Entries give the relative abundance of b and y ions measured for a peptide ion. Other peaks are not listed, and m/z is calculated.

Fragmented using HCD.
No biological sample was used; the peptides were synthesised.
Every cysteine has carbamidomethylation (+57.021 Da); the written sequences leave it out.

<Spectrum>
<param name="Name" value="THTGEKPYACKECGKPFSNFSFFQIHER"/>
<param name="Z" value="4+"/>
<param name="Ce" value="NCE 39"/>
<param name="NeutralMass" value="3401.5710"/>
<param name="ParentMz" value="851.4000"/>
<mz_values>175.119 239.114 304.162 340.162 397.183 441.220 526.226 554.305 637.303 654.321 682.363 829.432 976.500 1063.532 1210.600 1411.675 1655.797</mz_values>
<intensity_values>26 100 10 10 5 21 7 17 4 7 19 29 20 28 9 9 10</intensity_values>
<annotation>"y1" "b2" "y2" "b3" "b4" "y3" "b5" "y4" "b11^2" "b6" "y5" "y6" "y7" "y8" "y9" "y11" "y13"</annotation>
</Spectrum>

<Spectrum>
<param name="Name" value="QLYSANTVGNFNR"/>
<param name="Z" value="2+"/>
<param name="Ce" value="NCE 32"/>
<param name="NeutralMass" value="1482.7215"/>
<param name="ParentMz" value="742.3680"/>
<mz_values>175.119 242.150 289.162 405.213 436.230 492.245 550.273 563.282 607.295 677.325 678.339 706.363 778.373 807.411 877.441 921.454 992.491 1079.523 1242.586 1355.670</mz_values>
<intensity_values>11 41 8 24 9 2 10 1 86 1 1 43 1 40 1 64 41 84 100 5</intensity_values>
<annotation>"y1" "b2" "y2" "b3" "y3" "b4" "y4" "b5" "y5" "b6" "y12^2" "y6" "b7" "y7" "b8" "y8" "y9" "y10" "y11" "y12"</annotation>
</Spectrum>

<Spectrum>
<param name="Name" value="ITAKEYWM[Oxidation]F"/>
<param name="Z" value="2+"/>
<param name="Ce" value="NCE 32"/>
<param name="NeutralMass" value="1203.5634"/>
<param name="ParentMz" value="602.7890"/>
<mz_values>166.086 215.139 313.122 414.271 446.732 499.201 520.250 543.314 662.264 706.377 892.456 919.402 990.439 1039.492 1091.487</mz_values>
<intensity_values>63 84 92 8 17 28 13 26 9 53 100 25 82 15 75</intensity_values>
<annotation>"y1" "b2" "y2" "b4" "b7^2" "y3" "b8^2" "b5" "y4" "b6" "b7" "y6" "y7" "b8" "y8"</annotation>
</Spectrum>

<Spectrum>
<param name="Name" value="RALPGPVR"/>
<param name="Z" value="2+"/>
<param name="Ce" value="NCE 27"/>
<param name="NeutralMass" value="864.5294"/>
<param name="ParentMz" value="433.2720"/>
<mz_values>175.119 228.146 248.156 263.161 274.187 296.682 319.703 341.230 346.216 355.221 371.240 438.282 495.304 525.314 592.357 638.398 691.425 709.436</mz_values>
<intensity_values>100 5 1 5 4 17 2 25 2 1 2 2 57 37 2 13 44 29</intensity_values>
<annotation>"y1" "b2" "b5^2" "y5^2" "y2" "b6^2" "y6^2" "b3" "b7^2" "y7^2" "y3" "b4" "b5" "y5" "b6" "y6" "b7" "y7"</annotation>
</Spectrum>

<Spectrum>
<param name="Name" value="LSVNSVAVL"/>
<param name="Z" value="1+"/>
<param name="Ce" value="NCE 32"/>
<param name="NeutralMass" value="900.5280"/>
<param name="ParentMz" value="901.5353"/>
<mz_values>201.123 231.170 300.192 414.235 501.267 600.335 671.372</mz_values>
<intensity_values>97 31 50 96 100 25 54</intensity_values>
<annotation>"b2" "y2" "b3" "b4" "b5" "b6" "b7"</annotation>
</Spectrum>

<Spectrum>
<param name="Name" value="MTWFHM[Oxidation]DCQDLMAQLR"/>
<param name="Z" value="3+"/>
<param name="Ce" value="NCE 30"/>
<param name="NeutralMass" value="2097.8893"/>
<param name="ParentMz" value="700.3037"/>
<mz_values>175.119 233.095 288.203 416.262 487.299 618.339 684.744 703.302 731.423 767.334 840.868 846.450 933.908 974.509 984.432 1368.481</mz_values>
<intensity_values>26 29 14 27 95 100 14 12 49 24 12 38 17 17 23 14</intensity_values>
<annotation>"y1" "b2" "y2" "y3" "y4" "y5" "b10^2" "b5" "y6" "y12^2" "y13^2" "y7" "y14^2" "y8" "y15^2" "b10"</annotation>
</Spectrum>